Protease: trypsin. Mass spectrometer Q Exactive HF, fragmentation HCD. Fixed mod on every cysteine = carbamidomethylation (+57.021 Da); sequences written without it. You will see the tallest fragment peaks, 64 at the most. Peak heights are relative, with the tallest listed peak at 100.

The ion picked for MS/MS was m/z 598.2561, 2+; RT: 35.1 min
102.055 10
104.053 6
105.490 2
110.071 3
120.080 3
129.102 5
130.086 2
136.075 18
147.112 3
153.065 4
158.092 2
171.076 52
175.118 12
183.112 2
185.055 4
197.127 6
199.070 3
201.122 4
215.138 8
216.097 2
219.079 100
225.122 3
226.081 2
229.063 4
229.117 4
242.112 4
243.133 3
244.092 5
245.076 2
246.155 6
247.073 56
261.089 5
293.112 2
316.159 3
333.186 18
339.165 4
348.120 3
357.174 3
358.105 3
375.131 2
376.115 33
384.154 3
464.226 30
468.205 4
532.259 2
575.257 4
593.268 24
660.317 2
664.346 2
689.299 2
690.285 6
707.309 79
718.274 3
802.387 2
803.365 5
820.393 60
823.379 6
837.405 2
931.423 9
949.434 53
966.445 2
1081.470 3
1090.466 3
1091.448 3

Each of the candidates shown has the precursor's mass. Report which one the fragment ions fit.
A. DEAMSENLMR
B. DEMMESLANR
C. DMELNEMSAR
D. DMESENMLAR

Choice C, DMELNEMSAR. Matched fragment ions of the b and y series: 2 for A, 4 for B, 10 for C and 6 for D.

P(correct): 0.99
Interpreted peaks: 175.118 -> y1, 246.155 -> y2, 333.186 -> y3, 464.226 -> y4, 593.268 -> y5, 707.309 -> y6, 820.393 -> y7, 949.434 -> y8, 247.073 -> b2, 376.115 -> b3, 158.092 -> y1-NH3, 316.159 -> y3-NH3, 575.257 -> y5-H2O, 689.299 -> y6-H2O, 690.285 -> y6-NH3, 802.387 -> y7-H2O, 803.365 -> y7-NH3, 931.423 -> y8-H2O, 229.063 -> b2-H2O, 358.105 -> b3-H2O, 219.079 -> a2, 348.120 -> a3, 215.138 -> int EL-CO, 216.097 -> int NE-CO, 225.122 -> int EL-H2O, 226.081 -> int NE-H2O, 243.133 -> int EL, 244.092 -> int NE, 261.089 -> int ME, 339.165 -> int ELN-H2O, 357.174 -> int ELN, 375.131 -> int NEM, 102.055 -> imm E, 104.053 -> imm M